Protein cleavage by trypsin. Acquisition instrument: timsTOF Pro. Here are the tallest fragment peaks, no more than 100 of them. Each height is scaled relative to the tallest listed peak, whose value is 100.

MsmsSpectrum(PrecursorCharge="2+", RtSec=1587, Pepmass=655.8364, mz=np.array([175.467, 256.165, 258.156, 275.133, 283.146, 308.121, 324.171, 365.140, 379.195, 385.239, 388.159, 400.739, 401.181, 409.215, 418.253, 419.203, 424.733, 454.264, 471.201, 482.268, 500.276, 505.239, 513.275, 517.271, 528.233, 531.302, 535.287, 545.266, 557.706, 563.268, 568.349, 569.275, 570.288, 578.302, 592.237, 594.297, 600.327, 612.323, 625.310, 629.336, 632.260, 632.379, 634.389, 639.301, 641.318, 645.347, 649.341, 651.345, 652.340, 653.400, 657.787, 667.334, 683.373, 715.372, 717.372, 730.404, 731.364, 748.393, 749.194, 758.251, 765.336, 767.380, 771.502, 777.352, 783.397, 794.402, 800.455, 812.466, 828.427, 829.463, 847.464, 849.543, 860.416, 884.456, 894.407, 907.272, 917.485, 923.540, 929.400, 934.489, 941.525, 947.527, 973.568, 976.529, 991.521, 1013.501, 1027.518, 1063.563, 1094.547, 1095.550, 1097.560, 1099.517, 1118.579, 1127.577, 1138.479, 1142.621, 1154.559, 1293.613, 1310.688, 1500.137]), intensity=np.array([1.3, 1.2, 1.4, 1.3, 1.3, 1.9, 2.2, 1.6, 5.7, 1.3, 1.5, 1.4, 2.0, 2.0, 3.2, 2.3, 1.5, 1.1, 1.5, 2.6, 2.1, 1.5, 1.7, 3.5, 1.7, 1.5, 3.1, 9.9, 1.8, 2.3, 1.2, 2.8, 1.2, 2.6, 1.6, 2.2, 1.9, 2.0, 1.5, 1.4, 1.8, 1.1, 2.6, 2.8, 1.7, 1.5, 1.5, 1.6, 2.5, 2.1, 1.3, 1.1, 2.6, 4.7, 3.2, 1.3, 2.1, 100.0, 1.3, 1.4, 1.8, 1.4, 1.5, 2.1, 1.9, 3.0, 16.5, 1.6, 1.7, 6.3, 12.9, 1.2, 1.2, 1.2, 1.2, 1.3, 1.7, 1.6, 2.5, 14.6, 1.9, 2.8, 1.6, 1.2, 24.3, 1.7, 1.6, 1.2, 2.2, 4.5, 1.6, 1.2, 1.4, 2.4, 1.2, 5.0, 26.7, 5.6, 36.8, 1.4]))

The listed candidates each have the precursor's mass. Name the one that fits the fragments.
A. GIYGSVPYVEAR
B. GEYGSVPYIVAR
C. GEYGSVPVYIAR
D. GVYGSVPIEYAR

Answer: D
Matched b and y ions per candidate: 0 for A, 0 for B, 0 for C and 6 for D.

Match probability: 99%
Interpreted peaks:
409.22	y3
651.35	y5
748.39	y6
847.46	y7
934.49	y8
991.52	y9
1154.56	y10
563.27	b6
731.36	y6-NH3
829.46	y7-H2O
917.49	y8-NH3
569.28	y10-NH3(2+)
545.27	b6-H2O
884.46	b9-H2O
535.29	a6
308.12	internal-YGS